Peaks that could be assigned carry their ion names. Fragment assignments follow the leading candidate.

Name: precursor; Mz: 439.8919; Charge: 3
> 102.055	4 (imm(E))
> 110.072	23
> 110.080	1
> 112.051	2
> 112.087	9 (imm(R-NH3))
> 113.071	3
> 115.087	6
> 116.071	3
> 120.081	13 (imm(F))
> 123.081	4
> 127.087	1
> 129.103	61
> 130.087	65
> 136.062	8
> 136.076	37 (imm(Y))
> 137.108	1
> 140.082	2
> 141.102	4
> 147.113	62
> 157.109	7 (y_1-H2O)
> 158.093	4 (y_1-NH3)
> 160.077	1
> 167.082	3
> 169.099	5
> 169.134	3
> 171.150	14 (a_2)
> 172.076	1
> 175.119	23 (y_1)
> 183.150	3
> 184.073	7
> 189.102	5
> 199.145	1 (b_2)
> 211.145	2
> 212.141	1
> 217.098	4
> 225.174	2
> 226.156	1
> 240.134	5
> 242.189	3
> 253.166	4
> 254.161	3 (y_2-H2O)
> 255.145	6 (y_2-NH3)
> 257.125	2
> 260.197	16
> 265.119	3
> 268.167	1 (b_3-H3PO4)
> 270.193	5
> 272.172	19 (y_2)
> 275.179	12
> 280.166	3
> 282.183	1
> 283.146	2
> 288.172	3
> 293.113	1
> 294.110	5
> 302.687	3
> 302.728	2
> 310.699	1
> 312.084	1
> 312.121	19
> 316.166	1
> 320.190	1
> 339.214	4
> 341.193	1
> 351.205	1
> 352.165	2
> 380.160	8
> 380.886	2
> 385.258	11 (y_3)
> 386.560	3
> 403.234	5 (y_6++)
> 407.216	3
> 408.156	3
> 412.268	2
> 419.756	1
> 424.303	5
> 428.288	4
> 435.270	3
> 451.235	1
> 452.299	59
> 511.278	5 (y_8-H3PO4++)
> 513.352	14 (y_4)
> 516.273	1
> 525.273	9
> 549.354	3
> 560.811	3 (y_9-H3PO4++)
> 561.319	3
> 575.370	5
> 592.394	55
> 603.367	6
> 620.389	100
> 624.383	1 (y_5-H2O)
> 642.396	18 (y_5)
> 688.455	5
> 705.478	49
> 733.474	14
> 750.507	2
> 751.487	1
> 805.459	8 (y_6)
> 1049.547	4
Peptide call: VVS(+79.97)FYEKLPR
P(correct): 0.99
Runners-up: none in contention
Modifications: phosphorylation on S3
Elemental formula: C59H93N14O18P
Theoretical neutral mass: 1316.6530 Da
Share of listed intensity explained: 22%
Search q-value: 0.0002
Measured neutral mass: 1316.654 Da

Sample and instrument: Species: Neurospora crassa. Sample conditions: strain: FGSC 2489; genotype: wild type; medium: Vogel's salts, pre-grown on 2% sucrose; treatment: cellobiose; dose: 0.5%; time: 2 minute; extract: IMAC phosphopeptide enrichment. Digest: trypsin. Analysis was carried out on Q Exactive.